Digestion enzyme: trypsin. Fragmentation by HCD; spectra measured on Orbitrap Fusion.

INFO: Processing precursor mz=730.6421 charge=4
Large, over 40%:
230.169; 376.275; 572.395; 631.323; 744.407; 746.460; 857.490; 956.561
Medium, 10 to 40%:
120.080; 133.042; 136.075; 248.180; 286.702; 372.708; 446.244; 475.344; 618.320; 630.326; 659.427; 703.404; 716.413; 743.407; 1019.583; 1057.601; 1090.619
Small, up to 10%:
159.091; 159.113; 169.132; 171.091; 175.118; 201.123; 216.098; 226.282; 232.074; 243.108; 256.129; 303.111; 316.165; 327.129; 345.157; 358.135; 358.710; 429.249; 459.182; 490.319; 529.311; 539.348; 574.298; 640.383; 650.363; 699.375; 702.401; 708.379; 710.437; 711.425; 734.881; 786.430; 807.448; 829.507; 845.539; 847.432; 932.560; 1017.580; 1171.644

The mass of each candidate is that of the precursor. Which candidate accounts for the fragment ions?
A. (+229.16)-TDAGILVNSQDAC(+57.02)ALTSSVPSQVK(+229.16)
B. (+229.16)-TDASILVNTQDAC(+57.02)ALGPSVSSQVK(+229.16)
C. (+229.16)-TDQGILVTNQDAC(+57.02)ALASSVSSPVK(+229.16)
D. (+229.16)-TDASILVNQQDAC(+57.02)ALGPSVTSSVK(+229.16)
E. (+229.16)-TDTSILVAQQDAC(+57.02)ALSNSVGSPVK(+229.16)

C; (+229.16)-TDQGILVTNQDAC(+57.02)ALASSVSSPVK(+229.16).

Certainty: very strong, 99%
Peak annotations: immonium C(cam) (133.042); int. VT (201.123); int. TN (216.098); whole tag (230.169); int. AC(+57.02) (232.074); int. NQ (243.108); y3 2+ (286.702); int. AC(+57.02)A (303.111); int. C(+57.02)AL (345.157); int. NQD (358.135); y1 (376.275); b2 (446.244); int. TNQD (459.182); y2 (475.344); y3 (572.395); b3 (574.298); b4 (631.323); y4 (659.427); a5 (716.413); b5 (744.407); y5 (746.460); b6 (857.490); y7 (932.560); b7 (956.561); y8 (1019.583); b8 (1057.601); y9 (1090.619); b9 (1171.644)